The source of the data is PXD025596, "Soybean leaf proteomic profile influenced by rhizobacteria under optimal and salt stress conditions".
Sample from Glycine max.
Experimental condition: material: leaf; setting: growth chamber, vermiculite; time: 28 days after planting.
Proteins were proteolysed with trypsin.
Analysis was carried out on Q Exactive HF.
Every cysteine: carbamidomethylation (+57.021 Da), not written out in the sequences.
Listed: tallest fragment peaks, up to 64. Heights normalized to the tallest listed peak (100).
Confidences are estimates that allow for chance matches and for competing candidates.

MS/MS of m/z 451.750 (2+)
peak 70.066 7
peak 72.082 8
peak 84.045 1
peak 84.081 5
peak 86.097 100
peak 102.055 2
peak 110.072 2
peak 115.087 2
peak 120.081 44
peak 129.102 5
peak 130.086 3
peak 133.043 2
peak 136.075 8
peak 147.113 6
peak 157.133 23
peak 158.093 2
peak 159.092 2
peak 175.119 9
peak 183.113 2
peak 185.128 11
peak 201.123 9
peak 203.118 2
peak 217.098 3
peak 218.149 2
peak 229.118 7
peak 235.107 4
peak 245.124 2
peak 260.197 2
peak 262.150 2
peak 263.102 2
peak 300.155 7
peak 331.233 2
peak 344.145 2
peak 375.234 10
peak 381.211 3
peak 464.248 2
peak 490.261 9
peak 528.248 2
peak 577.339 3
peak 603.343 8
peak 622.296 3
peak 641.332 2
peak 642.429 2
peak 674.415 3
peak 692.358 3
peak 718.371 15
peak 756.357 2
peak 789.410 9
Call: LADLDLSR
Confidence: 0.99
Chemical formula: C38H67N11O14
Monoisotopic mass: 901.4869 Da
Bond coverage: 7 of 7
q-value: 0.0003
Source protein: Leucine rich repeat protein (LOC100804739, C6ZS03)
Peak assignments: 175.119 y1, 262.150 y2, 375.234 y3, 490.261 y4, 603.343 y5, 718.371 y6, 789.410 y7, 185.128 b2, 300.155 b3, 158.093 y1-NH3, 245.124 y2-NH3, 157.133 a2, 183.113 int LS-H2O, 201.123 int LS, 229.118 int DL, 344.145 int DLD, 86.097 imm L/I